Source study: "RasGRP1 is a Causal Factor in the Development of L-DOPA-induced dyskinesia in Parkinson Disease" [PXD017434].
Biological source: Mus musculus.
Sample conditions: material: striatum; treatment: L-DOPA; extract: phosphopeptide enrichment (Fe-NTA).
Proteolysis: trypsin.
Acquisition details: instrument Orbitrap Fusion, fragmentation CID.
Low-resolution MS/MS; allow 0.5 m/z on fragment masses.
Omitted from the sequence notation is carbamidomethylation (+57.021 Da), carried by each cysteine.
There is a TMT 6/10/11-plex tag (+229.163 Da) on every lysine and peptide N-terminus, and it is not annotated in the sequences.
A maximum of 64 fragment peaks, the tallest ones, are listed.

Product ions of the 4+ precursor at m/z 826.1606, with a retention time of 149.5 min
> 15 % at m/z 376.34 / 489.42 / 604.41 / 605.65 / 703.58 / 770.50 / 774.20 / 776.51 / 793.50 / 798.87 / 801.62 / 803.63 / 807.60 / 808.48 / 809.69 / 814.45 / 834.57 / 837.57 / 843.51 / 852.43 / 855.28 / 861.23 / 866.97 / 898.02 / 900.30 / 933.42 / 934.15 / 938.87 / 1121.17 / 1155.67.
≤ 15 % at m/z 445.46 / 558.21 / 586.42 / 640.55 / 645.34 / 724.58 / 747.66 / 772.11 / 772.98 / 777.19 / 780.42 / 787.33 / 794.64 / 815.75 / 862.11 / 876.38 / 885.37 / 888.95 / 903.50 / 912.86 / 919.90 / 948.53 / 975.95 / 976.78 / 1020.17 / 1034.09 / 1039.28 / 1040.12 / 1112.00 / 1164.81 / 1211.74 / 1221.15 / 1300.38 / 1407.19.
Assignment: SNTKGSVCDGSY(+79.97)APDYSLSAVDLK [0.55]; SNTKGS(+79.97)VCDGSYAPDYSLSAVDLK [0.25]; SNTKGSVCDGS(+79.97)YAPDYSLSAVDLK [0.10]
Peaks accounted for, assuming the first:
y1 376.34
y2 489.42
y3 604.41
y4 703.58
y6 861.23
y13++ 876.38
y14++ 919.90
b4++ 445.46
b11++ 776.51
b12++ 898.02
b13++ 933.42
b16++ 1121.17
b17++ 1164.81
b18++ 1221.15
b20++ 1300.38
b22++ 1407.19
y3-H2O 586.42
y6-H2O 843.51
b12-H2O++ 888.95
b17-H2O++ 1155.67
y6 M+1 862.11